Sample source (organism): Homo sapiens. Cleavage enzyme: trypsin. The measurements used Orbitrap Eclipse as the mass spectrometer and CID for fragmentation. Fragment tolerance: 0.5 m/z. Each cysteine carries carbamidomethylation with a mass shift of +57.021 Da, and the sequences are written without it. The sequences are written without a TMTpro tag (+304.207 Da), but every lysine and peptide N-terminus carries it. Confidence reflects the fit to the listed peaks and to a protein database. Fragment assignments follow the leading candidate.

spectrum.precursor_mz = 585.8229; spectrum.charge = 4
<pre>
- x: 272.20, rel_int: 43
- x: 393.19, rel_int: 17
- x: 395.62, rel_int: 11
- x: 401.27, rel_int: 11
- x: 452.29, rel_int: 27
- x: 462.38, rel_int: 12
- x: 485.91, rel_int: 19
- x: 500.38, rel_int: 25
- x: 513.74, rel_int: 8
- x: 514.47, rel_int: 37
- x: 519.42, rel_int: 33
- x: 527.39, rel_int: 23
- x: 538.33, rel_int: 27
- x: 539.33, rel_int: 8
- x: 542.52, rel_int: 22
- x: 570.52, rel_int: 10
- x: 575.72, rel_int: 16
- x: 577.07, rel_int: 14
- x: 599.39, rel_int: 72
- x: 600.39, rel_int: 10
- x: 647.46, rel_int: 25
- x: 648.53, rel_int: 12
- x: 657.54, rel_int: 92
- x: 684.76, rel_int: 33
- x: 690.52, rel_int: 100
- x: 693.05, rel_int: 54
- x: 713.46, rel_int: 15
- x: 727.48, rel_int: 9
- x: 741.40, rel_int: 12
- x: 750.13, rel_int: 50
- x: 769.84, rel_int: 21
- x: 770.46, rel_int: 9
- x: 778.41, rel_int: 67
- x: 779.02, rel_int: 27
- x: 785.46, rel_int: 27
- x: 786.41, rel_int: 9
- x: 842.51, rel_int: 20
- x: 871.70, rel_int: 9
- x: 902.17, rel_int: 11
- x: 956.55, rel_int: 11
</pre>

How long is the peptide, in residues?
Residues: 14.

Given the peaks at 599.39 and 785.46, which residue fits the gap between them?
With a residue mass of 186.08, tryptophan (W) matches the gap of 186.07.

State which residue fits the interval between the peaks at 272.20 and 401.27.
The match is glutamate (E): gap 129.07, residue mass 129.04.

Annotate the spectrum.
mz,ion
272.20,y2 +PR
401.27,y3 +E
538.33,y4 +H
485.91,y5++ +K
542.52,y6++ +L
395.62,y7+++ +T
657.54,y8++ +E
693.05,y9++ +A
462.38,y9+++
750.13,y10++ +N
500.38,y10+++
778.41,y11++ +G
519.42,y11+++
871.70,y12++ +W
452.29,b1 +F
599.39,b2 +F
785.46,b3 +W
842.51,b4 +G
956.55,b5 +N
514.47,b6++ +A
902.17,b10++
690.52,b12+++ +HE
539.33,y4 isotope
600.39,b2 isotope
786.41,b3 isotope

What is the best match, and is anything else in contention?
FFWGNAETLKHEPR
Estimated confidence: very strong
Could also be: none

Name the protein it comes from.
Nardilysin (NRDC, O43847), residues 343 to 356.

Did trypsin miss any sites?
The number of missed sites is 1: after K10.